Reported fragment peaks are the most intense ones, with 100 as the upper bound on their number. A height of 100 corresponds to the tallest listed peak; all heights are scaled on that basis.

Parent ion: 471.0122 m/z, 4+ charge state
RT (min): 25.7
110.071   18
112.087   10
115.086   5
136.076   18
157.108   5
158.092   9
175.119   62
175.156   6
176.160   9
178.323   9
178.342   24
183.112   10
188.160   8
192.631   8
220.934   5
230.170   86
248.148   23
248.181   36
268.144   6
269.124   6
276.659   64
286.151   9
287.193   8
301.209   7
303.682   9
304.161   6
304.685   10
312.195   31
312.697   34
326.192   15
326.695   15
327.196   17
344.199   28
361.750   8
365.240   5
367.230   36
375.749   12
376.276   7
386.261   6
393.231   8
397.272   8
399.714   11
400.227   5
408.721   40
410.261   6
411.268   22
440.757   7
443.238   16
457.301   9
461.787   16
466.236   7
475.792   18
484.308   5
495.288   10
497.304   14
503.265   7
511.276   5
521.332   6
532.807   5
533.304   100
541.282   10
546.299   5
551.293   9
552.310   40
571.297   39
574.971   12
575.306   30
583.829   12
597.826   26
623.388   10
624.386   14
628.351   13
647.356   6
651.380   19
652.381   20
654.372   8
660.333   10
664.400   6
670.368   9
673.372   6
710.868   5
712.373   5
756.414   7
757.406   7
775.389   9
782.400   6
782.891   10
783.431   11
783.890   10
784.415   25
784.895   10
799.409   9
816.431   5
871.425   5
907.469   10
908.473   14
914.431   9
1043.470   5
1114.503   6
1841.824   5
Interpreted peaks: 175.119 = y1 +R, 304.161 = y2 +E, 344.199 = y5++ +VQR, 816.431 = y6 +E, 408.721 = y6++, 466.236 = y7++ +D, 393.231 = b1 +(+229.16)-Y, 375.749 = b2++ +K(+229.16), 411.268 = b3++ +A, 475.792 = b4++ +E, 533.304 = b5++ +D, 597.826 = b6++ +E, 647.356 = b7++ +V, 157.108 = y1-H2O, 158.092 = y1-NH3, 286.151 = y2-H2O, 443.238 = y3-NH3, 571.297 = y4-NH3, 670.368 = y5-NH3, 799.409 = y6-NH3, 399.714 = y6-H2O++, 914.431 = y7-NH3, 1043.470 = y8-NH3, 1114.503 = y9-NH3, 367.230 = b2-NH3++, 365.240 = a1, 673.372 = int(K(+229.16)AED), 112.087 = R-NH3 immonium, 136.076 = Y immonium, 230.170 = tag ion
Peptide: (+229.16)-YK(+229.16)AEDEVQRER
How sure: 99%
Other candidates: -
Theoretical neutral mass: 1880.0158 Da
Mass error: +2.1 ppm
Intensity explained: 42%
Bonds covered: 9 of 10
Protein: Heat shock 70 kDa protein 1A (HSPA1A, P0DMV8)
Taxon: Homo sapiens

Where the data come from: The biological source of the sample is Homo sapiens. The study screens proteins in lower extremity arteries from patients with type 2 diabetes and from non-diabetic controls to find therapeutic targets for diabetic vascular complications. Three diabetic and three control artery samples, obtained at amputation, were labelled with a 6-plex TMT and measured together in repeated injections. Sample details: material: lower extremity artery. The digestion used trypsin. Fragmentation by HCD; spectra measured on TripleTOF 5600.